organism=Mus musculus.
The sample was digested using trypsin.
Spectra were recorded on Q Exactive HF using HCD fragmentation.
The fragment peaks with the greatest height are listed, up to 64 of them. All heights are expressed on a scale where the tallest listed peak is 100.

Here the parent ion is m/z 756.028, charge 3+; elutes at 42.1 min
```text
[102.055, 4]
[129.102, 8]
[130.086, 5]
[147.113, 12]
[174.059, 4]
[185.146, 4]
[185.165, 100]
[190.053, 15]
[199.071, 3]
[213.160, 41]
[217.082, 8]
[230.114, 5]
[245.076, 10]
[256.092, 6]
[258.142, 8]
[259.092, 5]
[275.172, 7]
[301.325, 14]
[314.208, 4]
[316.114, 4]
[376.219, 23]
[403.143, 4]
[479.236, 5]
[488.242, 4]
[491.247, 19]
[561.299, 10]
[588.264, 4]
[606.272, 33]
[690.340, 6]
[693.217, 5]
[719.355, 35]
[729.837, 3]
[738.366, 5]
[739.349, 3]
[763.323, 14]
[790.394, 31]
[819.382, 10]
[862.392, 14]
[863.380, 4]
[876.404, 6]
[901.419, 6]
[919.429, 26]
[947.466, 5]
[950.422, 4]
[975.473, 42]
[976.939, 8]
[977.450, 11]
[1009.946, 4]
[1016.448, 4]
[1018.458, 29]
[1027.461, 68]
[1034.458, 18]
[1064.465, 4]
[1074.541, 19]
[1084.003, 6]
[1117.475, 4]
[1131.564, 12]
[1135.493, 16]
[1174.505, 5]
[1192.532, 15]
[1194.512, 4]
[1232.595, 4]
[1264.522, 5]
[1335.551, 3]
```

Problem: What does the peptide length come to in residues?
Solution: Length: 21 residues.

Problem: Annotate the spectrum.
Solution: 147.113 is y1; 275.172 is y2; 376.219 is y3; 491.247 is y4; 606.272 is y5; 719.355 is y6; 790.394 is y7; 919.429 is y8; 1034.458 is y9; 1192.532 is y11; 976.939 is y18 2+; 1027.461 is y19 2+; 1084.003 is y20 2+; 213.160 is b2; 314.208 is b3; 975.473 is b9; 488.242 is b9 2+; 1074.541 is b10; 1131.564 is b11; 129.102 is y1-H2O; 130.086 is y1-NH3; 258.142 is y2-NH3; 588.264 is y5-H2O; 901.419 is y8-H2O; 1016.448 is y9-H2O; 1018.458 is y19-H2O 2+; 479.236 is b9-H2O 2+; 729.837 is b14-H2O 2+; 185.165 is a2; 199.071 is internal SE-H2O; 217.082 is internal SE; 230.114 is internal TQ; 245.076 is internal DE; 316.114 is internal DEA; 403.143 is internal GTDE; 102.055 is immonium E

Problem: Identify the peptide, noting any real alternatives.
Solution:
1) VITSDRSSEVGTDEALDDTQK	0.99

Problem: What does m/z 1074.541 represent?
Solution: What appears at m/z 1074.541 is b10, namely the first 10 residues (VITSDRSSEV), charge 1+.